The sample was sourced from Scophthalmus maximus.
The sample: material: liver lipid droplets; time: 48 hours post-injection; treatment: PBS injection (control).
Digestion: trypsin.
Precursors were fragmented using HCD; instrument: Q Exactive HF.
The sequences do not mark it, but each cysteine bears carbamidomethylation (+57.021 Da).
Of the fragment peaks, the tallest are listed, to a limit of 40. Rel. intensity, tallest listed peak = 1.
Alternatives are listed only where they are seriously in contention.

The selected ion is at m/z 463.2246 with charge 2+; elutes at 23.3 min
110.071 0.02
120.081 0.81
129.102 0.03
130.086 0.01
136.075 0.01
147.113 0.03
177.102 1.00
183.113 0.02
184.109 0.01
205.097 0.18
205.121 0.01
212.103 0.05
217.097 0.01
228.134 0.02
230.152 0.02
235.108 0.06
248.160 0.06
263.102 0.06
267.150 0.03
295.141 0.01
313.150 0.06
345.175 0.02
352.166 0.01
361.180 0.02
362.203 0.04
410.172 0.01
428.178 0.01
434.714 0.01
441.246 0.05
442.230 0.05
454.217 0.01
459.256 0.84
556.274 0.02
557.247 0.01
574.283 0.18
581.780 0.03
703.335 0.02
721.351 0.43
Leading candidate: GFFDPNTK (99%)
Mods: none
Order taken from the database: none
Peak labels: 120.081 is F immonium, 129.102 is y1-H2O, 130.086 is y1-NH3, 147.113 is y1, 177.102 is a2, 184.109 is int PN-CO, 205.097 is b2, 212.103 is int PN, 230.152 is y2-H2O, 235.108 is int FD-CO, 248.160 is y2, 263.102 is int FD, 295.141 is int PNT-H2O, 313.150 is int PNT, 345.175 is y3-NH3, 352.166 is b3, 361.180 is y6^2, 362.203 is y3, 410.172 is int FFD, 428.178 is int DPNT, 434.714 is y7^2, 441.246 is y4-H2O, 442.230 is y4-NH3, 454.217 is prec-H2O^2, 459.256 is y4, 556.274 is y5-H2O, 574.283 is y5, 703.335 is y6-H2O, 721.351 is y6